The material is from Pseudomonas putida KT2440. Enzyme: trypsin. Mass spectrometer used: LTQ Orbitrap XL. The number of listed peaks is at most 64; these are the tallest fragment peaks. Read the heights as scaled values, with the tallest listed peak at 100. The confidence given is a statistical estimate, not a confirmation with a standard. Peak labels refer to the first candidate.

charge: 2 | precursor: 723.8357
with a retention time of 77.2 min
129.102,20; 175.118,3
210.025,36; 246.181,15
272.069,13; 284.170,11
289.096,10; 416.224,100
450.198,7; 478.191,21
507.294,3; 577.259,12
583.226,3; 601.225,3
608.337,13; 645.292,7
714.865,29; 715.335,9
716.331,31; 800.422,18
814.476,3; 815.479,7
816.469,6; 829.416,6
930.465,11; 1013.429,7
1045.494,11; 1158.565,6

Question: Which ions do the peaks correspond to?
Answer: 175.12 = y(1) +R; 416.22 = y(4) +PGS; 645.29 = y(6) +ND; 716.33 = y(7) +A; 829.42 = y(8) +I; 930.47 = y(9) +T; 1045.49 = y(10) +D; 1158.57 = y(11) +L; 289.10 = b(2) +QC[+57.0215]; 272.07 = b(2)-NH3; 601.23 = b(5)-NH3; 1013.43 = b(9)-H2O

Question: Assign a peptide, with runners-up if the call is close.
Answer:
#1 QC[+57.0215]LDTIANDPGSR (confidence 0.99)

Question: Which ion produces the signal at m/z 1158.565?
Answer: m/z 1158.565 corresponds to y(11), i.e. the last 11 residues (LDTIANDPGSR), charge 1+.

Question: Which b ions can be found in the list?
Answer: b2.

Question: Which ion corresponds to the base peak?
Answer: The ion y(4) gives the peak at m/z 416.224; it corresponds to the last 4 residues (PGSR), charge 1+.